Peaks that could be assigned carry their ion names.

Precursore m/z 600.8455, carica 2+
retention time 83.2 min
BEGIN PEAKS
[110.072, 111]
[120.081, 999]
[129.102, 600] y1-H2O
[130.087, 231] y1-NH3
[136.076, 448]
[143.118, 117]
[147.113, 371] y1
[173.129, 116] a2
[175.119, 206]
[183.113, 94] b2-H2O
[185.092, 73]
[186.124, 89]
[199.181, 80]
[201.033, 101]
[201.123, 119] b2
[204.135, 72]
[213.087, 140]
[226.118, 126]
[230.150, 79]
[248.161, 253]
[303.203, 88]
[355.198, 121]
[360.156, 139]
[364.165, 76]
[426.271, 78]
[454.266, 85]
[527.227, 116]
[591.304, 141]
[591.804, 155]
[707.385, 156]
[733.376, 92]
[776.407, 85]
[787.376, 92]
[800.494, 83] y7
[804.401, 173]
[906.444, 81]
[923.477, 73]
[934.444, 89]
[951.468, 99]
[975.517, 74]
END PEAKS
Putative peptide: LSAEEINILAK [fairly high, 90%]
Formula: C53H93N13O18
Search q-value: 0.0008
Protein: Tropomodulin (GEV33_006239, A0A8J6HLL3)
Species: Tenebrio molitor
Measured neutral mass: 1199.676 Da

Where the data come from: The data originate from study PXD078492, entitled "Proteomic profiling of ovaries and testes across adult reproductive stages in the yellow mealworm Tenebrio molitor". The sample is from Tenebrio molitor. The study profiles the proteomes of adult yellow mealworm gonads to follow reproductive ageing. Ovaries and testes were taken from one eclosion cohort at 1, 20 and 50 days after eclosion: newly emerged adults, peak oviposition and post-peak. Experimental condition: material: ovary; time: 1 days post-eclosion. The proteins were cleaved with trypsin. MS/MS on Q Exactive HF, fragmentation by HCD.